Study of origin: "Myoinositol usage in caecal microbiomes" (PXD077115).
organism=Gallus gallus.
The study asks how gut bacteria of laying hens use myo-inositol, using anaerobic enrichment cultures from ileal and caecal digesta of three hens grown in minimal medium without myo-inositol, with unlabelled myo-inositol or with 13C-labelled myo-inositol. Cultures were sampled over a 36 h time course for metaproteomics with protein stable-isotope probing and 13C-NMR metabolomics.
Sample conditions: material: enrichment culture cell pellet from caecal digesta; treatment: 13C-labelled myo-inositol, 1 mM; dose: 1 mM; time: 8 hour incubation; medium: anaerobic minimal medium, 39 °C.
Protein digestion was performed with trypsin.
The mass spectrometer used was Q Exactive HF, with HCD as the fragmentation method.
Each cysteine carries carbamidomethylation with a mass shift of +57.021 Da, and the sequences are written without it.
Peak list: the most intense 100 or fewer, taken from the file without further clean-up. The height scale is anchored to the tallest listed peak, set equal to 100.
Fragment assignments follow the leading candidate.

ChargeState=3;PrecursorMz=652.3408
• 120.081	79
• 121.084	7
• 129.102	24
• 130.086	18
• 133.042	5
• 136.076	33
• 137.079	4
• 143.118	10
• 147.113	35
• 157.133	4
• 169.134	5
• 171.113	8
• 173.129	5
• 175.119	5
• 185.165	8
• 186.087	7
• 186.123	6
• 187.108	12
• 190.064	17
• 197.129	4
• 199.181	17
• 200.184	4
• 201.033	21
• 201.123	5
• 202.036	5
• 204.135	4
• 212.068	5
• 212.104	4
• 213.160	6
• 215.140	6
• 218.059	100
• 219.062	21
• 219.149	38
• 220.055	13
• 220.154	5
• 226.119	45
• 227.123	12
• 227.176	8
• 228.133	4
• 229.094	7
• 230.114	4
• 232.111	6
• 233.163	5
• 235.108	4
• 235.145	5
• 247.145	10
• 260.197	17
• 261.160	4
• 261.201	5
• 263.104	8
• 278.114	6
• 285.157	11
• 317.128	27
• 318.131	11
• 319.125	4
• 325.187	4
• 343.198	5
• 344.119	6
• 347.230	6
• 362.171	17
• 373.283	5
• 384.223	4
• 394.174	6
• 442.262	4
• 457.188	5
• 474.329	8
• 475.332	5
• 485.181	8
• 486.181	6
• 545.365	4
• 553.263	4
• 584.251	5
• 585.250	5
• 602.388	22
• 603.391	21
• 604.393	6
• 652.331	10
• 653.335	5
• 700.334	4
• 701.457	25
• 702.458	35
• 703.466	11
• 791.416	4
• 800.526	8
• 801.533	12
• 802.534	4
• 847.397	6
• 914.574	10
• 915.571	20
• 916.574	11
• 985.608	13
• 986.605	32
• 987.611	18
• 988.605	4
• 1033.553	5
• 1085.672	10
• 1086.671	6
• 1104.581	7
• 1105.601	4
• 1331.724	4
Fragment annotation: y_1 +K 147.113; y_2 +I 260.197; y_3 +S 347.230; y_7 791.416; y_9 +NK 1033.553; y_10 +A 1104.581; y_13 +GGI 1331.724; b_2 +VF 247.145; b_3 +D 362.171; y_1-H2O 129.102; y_1-NH3 130.086; a_2 219.149; GGI internal 228.133; YGG internal 278.114; imm(F) 120.081; imm(Y) 136.076; imm(F) iso1 121.084; imm(Y) iso1 137.079; a_2 iso1 220.154; y_2 iso1 261.201
Interpretation: VFDVYGGIANKDITDSIK
Assignment confidence: firm
Elemental formula: C88H139N21O29 | Mass error: -2.1 ppm | Bond coverage: 9 of 17 | Protein: Annexin (ANXA4, A0A8V0Z731) | Residues whose order the peaks leave open: V1-F2, V4-Y5, G6-I8, N10-K11, D12-D15